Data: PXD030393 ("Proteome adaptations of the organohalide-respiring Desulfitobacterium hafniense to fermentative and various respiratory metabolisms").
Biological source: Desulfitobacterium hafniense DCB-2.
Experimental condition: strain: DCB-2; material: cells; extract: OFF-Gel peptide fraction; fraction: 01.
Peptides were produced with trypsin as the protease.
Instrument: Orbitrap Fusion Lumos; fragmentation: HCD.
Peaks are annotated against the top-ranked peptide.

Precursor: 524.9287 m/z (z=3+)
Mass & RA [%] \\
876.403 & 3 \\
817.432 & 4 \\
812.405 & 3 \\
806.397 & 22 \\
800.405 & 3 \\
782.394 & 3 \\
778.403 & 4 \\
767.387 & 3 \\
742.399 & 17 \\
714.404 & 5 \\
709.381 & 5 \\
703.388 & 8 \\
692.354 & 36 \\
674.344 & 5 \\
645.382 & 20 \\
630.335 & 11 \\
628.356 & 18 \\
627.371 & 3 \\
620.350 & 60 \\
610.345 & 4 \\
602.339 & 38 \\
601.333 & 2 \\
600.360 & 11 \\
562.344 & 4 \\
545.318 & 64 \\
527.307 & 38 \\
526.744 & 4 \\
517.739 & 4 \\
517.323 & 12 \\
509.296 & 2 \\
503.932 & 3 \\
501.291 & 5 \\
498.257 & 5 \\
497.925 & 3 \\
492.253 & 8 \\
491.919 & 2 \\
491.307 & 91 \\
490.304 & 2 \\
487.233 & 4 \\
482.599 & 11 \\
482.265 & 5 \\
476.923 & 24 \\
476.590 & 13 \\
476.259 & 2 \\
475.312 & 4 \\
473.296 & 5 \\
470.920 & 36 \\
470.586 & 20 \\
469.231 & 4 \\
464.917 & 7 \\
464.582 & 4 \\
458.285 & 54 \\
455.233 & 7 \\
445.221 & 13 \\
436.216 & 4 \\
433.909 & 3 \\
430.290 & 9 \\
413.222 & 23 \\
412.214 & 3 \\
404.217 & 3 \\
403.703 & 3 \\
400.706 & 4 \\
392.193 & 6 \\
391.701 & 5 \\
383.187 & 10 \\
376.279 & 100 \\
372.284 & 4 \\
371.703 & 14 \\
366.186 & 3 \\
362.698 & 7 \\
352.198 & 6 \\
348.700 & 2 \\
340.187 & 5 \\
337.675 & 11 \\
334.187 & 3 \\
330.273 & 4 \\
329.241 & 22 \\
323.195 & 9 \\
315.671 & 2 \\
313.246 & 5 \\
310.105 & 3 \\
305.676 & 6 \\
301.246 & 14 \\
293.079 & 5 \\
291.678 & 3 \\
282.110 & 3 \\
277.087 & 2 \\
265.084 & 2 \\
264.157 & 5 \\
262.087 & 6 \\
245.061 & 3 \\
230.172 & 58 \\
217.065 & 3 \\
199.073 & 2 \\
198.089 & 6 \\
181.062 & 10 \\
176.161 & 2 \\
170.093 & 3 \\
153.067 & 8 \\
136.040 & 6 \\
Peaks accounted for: 376.279: y1 +K[TMT6plex]; 491.307: y2 +D; 620.350: y3 +E; 767.387: y4 +M[Oxidation]; 329.241: b1 +[TMT6plex]-V; 458.285: b2 +E; 545.318: b3 +S; 692.354: b4 +M[Oxidation]; 806.397: b5 +N; 473.296: y2-H2O; 602.339: y3-H2O; 703.388: y4-CH4SO; 817.432: y5-CH4SO; 527.307: b3-H2O; 628.356: b4-CH4SO; 674.344: b4-H2O; 742.399: b5-CH4SO; 301.246: a1; 430.290: a2; 517.323: a3; 778.403: a5; 262.087: int M[Oxidation]N; 277.087: int M[Oxidation]E; 230.172: tag ion
Suggested sequence: [TMT6plex]-VESM[Oxidation]NM[Oxidation]EDK[TMT6plex] (0.99)
PTMs: a TMT 6/10/11-plex tag on the N-terminus, oxidation on M4, oxidation on M6 and a TMT 6/10/11-plex tag on K9
Elemental formula: C58[13C]8H111N13[15N]2O24S2
Precursor mass error: +4.2 ppm
Matched intensity: 59%
Species: Desulfitobacterium hafniense
Observed mass: 1571.764 Da
Residues the ladder does not order: none